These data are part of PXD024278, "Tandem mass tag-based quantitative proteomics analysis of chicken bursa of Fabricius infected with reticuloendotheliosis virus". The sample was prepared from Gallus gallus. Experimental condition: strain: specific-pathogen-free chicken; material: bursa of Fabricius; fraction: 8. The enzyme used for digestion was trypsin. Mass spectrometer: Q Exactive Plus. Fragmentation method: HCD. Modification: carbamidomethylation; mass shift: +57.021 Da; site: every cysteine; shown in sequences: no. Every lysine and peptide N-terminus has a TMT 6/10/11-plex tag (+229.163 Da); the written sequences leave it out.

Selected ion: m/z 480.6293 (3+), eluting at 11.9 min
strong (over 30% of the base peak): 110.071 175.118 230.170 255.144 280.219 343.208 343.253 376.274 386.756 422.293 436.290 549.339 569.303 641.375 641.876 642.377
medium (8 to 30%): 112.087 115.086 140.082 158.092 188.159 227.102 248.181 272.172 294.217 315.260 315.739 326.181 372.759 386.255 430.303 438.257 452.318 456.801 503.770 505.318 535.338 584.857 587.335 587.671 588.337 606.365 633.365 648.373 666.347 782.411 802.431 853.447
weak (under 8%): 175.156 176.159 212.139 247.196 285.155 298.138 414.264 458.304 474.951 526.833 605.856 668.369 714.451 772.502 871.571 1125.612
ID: KANVPEAPR
Reliability: 99%
Molecular formula: C58[13C]8H112N16[15N]2O17 | Monoisotopic mass: 1438.8662 Da | Cleavages seen: 7 of 8 | Protein's organism: Gallus gallus | Measured neutral mass: 1438.866 Da
Fragment ions: 112.087 -> immonium R-17, 158.092 -> y1-17, 175.118 -> y1, 230.170 -> cleaved tag, 255.144 -> y2-17, 272.172 -> y2, 285.155 -> y5^2+, 294.217 -> b1^2+, 298.138 -> int PEA, 326.181 -> y3-17, 343.208 -> y3, 386.756 -> b3^2+, 436.290 -> b4^2+, 474.951 -> prec-17^3+, 549.339 -> b6^2+, 569.303 -> y5, 584.857 -> b7^2+, 668.369 -> y6, 772.502 -> b3, 782.411 -> y7, 853.447 -> y8, 871.571 -> b4